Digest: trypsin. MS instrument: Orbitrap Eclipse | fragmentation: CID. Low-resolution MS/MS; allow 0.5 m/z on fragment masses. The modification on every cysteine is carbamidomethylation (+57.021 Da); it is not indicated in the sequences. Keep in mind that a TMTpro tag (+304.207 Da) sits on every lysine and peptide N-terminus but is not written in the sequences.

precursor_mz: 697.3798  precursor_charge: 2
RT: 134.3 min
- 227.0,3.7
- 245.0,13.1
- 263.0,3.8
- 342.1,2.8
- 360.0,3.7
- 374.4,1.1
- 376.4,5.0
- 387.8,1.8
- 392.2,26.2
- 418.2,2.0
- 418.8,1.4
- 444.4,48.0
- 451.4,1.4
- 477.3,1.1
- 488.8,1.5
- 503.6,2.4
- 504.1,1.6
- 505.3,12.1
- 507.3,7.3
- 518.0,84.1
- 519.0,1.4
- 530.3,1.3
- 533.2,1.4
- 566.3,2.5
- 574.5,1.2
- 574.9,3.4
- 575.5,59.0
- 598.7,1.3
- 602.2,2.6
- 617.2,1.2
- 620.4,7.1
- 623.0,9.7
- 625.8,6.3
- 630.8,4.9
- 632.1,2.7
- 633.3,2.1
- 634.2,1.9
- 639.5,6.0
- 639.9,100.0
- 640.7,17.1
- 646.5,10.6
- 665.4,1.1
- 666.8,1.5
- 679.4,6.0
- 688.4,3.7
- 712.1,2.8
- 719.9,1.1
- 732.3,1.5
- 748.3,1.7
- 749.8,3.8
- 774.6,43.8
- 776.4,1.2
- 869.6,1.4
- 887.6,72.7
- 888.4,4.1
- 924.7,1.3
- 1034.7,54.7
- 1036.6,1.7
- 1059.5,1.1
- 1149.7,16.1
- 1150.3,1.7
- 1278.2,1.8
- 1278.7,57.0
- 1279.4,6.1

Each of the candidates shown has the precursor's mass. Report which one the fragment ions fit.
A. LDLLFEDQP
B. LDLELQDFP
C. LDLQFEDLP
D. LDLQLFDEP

Answer: D (LDLQLFDEP).

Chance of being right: 99%
Interpreted peaks: 887.6 b5, 1278.7 b8, 1034.7 b6, 774.6 b4, 1149.7 b7, 245.0 y2, 505.3 a2, 646.5 b3, 507.3 y4, 620.4 y5, 888.4 b5 M+1, 688.4 parent-18(2+), 342.1 y3-18, 602.2 y5-18, 418.2 b1